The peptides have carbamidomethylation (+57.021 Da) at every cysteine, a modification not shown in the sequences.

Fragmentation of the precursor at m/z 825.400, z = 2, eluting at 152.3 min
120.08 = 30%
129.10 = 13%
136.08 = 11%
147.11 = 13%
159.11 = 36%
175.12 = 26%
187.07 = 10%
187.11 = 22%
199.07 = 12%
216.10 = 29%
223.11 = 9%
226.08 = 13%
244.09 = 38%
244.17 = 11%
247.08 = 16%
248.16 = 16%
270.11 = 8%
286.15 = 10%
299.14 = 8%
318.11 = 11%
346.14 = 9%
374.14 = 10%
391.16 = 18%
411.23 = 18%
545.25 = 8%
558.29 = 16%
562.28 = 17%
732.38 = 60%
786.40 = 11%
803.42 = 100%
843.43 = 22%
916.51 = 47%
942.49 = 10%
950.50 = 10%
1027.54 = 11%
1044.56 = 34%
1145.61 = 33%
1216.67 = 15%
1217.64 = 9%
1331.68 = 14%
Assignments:
175.12  y1
562.28  y4
732.38  y6
803.42  y7
916.51  y8
1044.56  y9
1145.61  y10
1331.68  y12
187.11  b2
545.25  y4-NH3
786.40  y7-NH3
1027.54  y9-NH3
159.11  a2
187.07  internal DA
247.08  internal MD
318.11  internal MDA
346.14  internal VMD
Sequences that fit:
* SVMDATQIAGLNCLR with an M+1 precursor	90%
Mods: only the fixed ones | Chemical formula: C67H117N21O23S2 | Calculated monoisotopic mass: 1647.8073 Da | Share of listed intensity explained: 57% | Source protein: Heat shock 70 kDa protein 4 (HSPA4, P34932) | Protein positions: 155-169 | Neutral mass: 1648.785 Da (M+1 peak)

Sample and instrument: The specimen is from Homo sapiens. The sample: material: colon mucosa biopsy (sigmoid); clinical group: ulcerative colitis (non-inflamed tissue); method: nanoLC C18, Q Exactive Plus, positive DDA, label-free. Protein digestion was performed with trypsin. The fragmentation method was HCD.